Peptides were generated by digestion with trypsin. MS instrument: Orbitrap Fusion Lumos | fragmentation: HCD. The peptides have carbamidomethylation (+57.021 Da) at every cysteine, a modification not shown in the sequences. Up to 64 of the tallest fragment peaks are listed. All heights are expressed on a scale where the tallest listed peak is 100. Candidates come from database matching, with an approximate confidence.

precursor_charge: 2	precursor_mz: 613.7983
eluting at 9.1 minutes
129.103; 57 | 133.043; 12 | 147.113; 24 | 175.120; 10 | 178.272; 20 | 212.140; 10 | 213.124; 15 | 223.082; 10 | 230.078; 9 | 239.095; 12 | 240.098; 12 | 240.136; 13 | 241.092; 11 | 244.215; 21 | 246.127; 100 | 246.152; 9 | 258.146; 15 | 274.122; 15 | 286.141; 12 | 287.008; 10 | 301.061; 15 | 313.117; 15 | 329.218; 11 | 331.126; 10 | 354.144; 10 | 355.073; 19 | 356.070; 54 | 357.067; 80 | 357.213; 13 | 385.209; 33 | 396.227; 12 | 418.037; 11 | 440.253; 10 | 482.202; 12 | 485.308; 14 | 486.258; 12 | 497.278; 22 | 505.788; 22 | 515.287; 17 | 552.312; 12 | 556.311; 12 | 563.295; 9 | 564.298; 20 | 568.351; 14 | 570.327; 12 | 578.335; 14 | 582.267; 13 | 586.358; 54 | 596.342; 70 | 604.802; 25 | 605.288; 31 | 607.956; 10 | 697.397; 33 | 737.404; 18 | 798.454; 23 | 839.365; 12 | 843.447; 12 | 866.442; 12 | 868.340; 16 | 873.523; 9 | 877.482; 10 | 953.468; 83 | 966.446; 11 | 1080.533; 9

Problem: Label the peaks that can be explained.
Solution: y_1-H2O at 129.103, a_1 at 133.043, y_1 at 147.113, a_2 at 246.127, b_2 at 274.122, y_5 at 552.312, parent-H2O 2+ at 604.802, parent-NH3 2+ at 605.288, y_7 at 737.404, y_8 at 866.442, y_9 at 953.468, b_8 at 966.446

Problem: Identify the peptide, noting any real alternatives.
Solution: CISEGQKYGGK
Assignment confidence: probable

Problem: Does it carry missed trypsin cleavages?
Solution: 1 missed: after K7.

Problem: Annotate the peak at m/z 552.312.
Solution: Peak m/z 552.312 -> y_5: the last 5 residues (KYGGK), charge 1+.

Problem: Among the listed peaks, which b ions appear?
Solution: b2 and b8.